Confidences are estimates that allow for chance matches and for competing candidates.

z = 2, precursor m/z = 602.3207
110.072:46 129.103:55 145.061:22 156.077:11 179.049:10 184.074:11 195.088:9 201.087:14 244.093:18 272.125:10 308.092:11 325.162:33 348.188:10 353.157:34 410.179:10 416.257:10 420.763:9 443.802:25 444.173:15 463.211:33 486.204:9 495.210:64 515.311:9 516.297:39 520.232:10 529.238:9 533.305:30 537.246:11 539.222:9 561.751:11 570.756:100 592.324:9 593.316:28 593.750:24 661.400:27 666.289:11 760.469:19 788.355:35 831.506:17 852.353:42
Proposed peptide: GDAEAVKGKGSGK
Confidence in the match: firm
Formula: C49H86N16O19
Theoretical neutral mass: 1202.6255 Da
Precursor error: +1.1 ppm
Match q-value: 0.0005
Species: Mus musculus
Precursor neutral mass: 1202.627 Da
What each peak is:
110.072 46 unknown
129.103 55 y1-H2O
145.061 22 a2
156.077 11 unknown
179.049 10 unknown
184.074 11 unknown
195.088 9 unknown
201.087 14 unknown
244.093 18 b3
272.125 10 internal AEA
308.092 11 unknown
325.162 33 unknown
348.188 10 y4
353.157 34 unknown
410.179 10 unknown
416.257 10 y9 2+
420.763 9 unknown
443.802 25 unknown
444.173 15 b5
463.211 33 unknown
486.204 9 unknown
495.210 64 unknown
515.311 9 unknown
516.297 39 y11 2+
520.232 10 unknown
529.238 9 unknown
533.305 30 y6
537.246 11 unknown
539.222 9 unknown
561.751 11 unknown
570.756 100 unknown
592.324 9 unknown
593.316 28 prec-H2O 2+
593.750 24 unknown
661.400 27 y7
666.289 11 unknown
760.469 19 y8
788.355 35 unknown
831.506 17 y9
852.353 42 unknown

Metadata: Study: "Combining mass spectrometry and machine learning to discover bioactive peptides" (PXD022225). Sample origin: Mus musculus. Sample conditions: material: liver; strain: C57BL/KS; genotype: Lepr db/+; health: lean control; time: age 15 weeks. No enzymatic digestion preceded the measurement of these peptides. The peptide ions were fragmented by HCD.